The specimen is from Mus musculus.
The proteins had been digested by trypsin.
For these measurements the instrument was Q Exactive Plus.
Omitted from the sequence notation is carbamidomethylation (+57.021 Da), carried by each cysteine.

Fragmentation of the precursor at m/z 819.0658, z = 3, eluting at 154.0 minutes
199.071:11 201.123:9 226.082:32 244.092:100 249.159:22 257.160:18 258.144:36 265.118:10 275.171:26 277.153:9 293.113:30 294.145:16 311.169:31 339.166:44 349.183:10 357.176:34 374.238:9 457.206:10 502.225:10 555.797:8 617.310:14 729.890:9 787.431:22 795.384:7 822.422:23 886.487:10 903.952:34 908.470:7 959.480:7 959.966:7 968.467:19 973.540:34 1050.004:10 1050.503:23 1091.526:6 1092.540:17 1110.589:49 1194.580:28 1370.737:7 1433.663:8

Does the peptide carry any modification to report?
No.

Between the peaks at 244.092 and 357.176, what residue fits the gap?
Gap: 113.084 | Match: leucine or isoleucine (L/I) | Residue mass: 113.084

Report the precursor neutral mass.
(m/z − 1.00728) × 3 = 2454.176 Da.

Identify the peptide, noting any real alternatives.
ENLYEYGESFIHSVAVNEVQK 99%

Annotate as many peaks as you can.
226.082 = b2-H2O | 244.092 = b2 | 249.159 = int(LY-CO) | 257.160 = y2-H2O | 258.144 = y2-NH3 | 265.118 = int(YE-CO) | 275.171 = y2 | 277.153 = int(LY) | 293.113 = int(YE) | 339.166 = b3-H2O | 357.176 = b3 | 374.238 = y3 | 502.225 = b4-H2O | 555.797 = y10++ | 787.431 = y7 | 822.422 = y15++ | 903.952 = y16++ | 959.966 = y17-NH3++ | 968.467 = y17++ | 1050.004 = y18++ | 1050.503 = y18++ iso1 | 1110.589 = y10 | 1370.737 = y12

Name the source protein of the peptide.
Paternally-expressed gene 3 protein (Peg3, Q3URU2), residues 350 to 370.

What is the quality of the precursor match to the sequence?
The m/z should be 819.0640 in theory, so the error is +2.1 ppm.

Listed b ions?
b2 and b3.

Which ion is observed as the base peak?
Identity of m/z 244.092: b2 - the first 2 residues (EN), charge 1+.